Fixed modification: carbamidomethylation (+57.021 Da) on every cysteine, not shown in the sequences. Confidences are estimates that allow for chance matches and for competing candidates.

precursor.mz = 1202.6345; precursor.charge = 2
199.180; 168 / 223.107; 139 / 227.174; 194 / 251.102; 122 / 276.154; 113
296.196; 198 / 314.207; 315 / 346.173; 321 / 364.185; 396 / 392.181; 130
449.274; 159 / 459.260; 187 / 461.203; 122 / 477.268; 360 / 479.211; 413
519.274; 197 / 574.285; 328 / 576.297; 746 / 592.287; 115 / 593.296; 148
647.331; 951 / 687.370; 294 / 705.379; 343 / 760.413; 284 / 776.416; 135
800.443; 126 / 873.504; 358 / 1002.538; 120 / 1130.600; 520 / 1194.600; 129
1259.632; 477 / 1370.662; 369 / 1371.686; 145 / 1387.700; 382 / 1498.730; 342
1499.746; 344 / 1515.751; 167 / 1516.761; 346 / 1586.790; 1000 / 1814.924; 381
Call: ILSYLDIAQQEGAELLAGGSVEK 99%
Mods: none | Molecular formula: C106H174N26O37 | Calculated mass: 2403.2533 Da | Mass error: +0.5 ppm | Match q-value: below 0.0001
Explained peaks:
- 199.180: a_2+
- 223.107: int(SY-CO)
- 227.174: b_2+
- 251.102: int(SY)
- 276.154: y_2+
- 296.196: b_3-H2O+
- 314.207: b_3+
- 346.173: int(LSY-H2O)
- 364.185: int(LSY)
- 392.181: int(YLD)
- 449.274: a_4+
- 459.260: b_4-H2O+
- 477.268: b_4+
- 479.211: int(SYLD)
- 519.274: y_5+
- 576.297: y_6+
- 647.331: y_7+
- 687.370: b_6-H2O+
- 705.379: b_6+
- 760.413: y_8+
- 800.443: b_7-H2O+
- 873.504: y_9+
- 1002.538: y_10+
- 1130.600: y_12+
- 1259.632: y_13+
- 1370.662: y_14-NH3+
- 1387.700: y_14+
- 1498.730: y_15-NH3+
- 1515.751: y_15+
- 1586.790: y_16+
- 1814.924: y_18+

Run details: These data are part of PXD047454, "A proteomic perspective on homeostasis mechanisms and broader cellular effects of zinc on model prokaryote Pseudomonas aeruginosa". The sample was sourced from Pseudomonas aeruginosa PAO1. The sample: material: cells; medium: M9 minimal medium; time: 16 h (mid-log phase). The protease here was trypsin. The instrument in this experiment was Q Exactive.